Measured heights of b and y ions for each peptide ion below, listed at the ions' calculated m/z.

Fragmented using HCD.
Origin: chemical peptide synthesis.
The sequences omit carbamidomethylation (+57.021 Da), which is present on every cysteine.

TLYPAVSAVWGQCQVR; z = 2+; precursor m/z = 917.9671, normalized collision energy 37
ion at 175.1190, 32 <y1>
ion at 215.1390, 42 <b2>
ion at 274.1874, 3 <y2>
ion at 378.2024, 3 <b3>
ion at 402.2459, 3 <y3>
ion at 562.2766, 10 <y4>
ion at 690.3351, 7 <y5>
ion at 747.3566, 58 <y6>
ion at 933.4360, 83 <y7>
ion at 1032.5044, 39 <y8>
ion at 1103.5415, 32 <y9>
ion at 1190.5735, 100 <y10>
ion at 1289.6420, 30 <y11>
ion at 1360.6791, 23 <y12>
ion at 1457.7318, 60 <y13>
ion at 1620.7952, 3 <y14>

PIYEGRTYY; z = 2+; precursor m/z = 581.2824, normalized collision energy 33
ion at 182.0812, 3 <y1>
ion at 211.1441, 19 <b2>
ion at 374.2074, 2 <b3>
ion at 659.3148, 22 <y5>
ion at 788.3574, 25 <y6>
ion at 817.4203, 1 <b7>
ion at 951.4207, 100 <y7>
ion at 1064.5048, 24 <y8>

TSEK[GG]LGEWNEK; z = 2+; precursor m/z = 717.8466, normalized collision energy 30
ion at 147.1128, 8 <y1>
ion at 189.0870, 10 <b2>
ion at 276.1554, 8 <y2>
ion at 318.1296, 3 <b3>
ion at 390.1983, 17 <y3>
ion at 559.2855, 17 <y8^2>
ion at 560.2675, 17 <b4>
ion at 576.2776, 25 <y4>
ion at 623.8068, 9 <y9^2>
ion at 667.3228, 9 <y10^2>
ion at 673.3515, 16 <b5>
ion at 705.3203, 11 <y5>
ion at 730.3730, 2 <b6>
ion at 762.3417, 100 <y6>
ion at 859.4156, 5 <b7>
ion at 875.4258, 68 <y7>
ion at 1045.4949, 2 <b8>
ion at 1117.5636, 17 <y8>
ion at 1159.5378, 1 <b9>
ion at 1246.6062, 7 <y9>
ion at 1288.5804, 1 <b10>
ion at 1333.6383, 1 <y10>

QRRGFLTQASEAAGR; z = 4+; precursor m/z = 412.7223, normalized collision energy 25
ion at 175.1190, 5 <y1>
ion at 187.6110, 5 <y4^2>
ion at 232.1404, 24 <y2>
ion at 295.6483, 5 <y6^2>
ion at 303.1775, 52 <y3>
ion at 374.2146, 86 <y4>
ion at 379.7246, 5 <b6^2>
ion at 382.5440, 10 <b10^3>
ion at 430.2485, 33 <b7^2>
ion at 494.2778, 95 <b8^2>
ion at 503.2572, 57 <y5>
ion at 529.7963, 100 <b9^2>
ion at 573.3123, 38 <b10^2>
ion at 590.2892, 29 <y6>
ion at 637.8336, 52 <b11^2>
ion at 661.3264, 5 <y7>
ion at 673.3522, 10 <b12^2>